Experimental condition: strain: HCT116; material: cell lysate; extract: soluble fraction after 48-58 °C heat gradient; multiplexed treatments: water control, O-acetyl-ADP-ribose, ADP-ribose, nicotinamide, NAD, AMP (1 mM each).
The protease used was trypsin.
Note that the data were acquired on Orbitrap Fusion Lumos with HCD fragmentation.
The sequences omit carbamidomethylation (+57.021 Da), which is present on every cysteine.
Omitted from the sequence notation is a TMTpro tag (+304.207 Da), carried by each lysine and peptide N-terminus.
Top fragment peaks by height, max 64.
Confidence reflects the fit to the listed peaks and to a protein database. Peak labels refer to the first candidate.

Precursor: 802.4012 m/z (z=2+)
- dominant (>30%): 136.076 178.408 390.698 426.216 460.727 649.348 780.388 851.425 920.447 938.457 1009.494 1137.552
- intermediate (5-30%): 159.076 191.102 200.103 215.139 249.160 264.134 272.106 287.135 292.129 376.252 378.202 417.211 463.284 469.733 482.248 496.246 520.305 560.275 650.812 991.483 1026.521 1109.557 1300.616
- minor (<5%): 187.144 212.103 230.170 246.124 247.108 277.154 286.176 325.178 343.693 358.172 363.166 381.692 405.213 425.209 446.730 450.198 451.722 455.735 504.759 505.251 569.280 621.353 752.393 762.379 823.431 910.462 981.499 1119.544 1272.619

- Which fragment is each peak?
  136.076 -> immonium Y, 159.076 -> int. AS, 187.144 -> int. IT-28, 191.102 -> y2, 200.103 -> int. AQ, 215.139 -> int. IT, 249.160 -> int. YI-28, 264.134 -> int. QY-28, 277.154 -> int. YI, 286.176 -> y3-18, 287.135 -> int. SAQ, 292.129 -> int. QY, 358.172 -> int. ASAQ, 363.166 -> int. AQY, 376.252 -> b1, 378.202 -> int. YIT, 405.213 -> int. QYI, 450.198 -> int. SAQY, 463.284 -> b2, 520.305 -> b3, 621.353 -> a4, 649.348 -> b4, 752.393 -> a5, 762.379 -> b5-18, 780.388 -> b5, 823.431 -> a6, 851.425 -> b6, 910.462 -> a7, 920.447 -> b7-18, 938.457 -> b7, 981.499 -> a8, 991.483 -> b8-18, 1009.494 -> b8, 1109.557 -> a9, 1119.544 -> b9-18, 1137.552 -> b9, 1272.619 -> a10, 1300.616 -> b10

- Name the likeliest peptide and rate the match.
  1. ASGEMASAQYITA [99%]

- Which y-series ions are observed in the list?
  y2.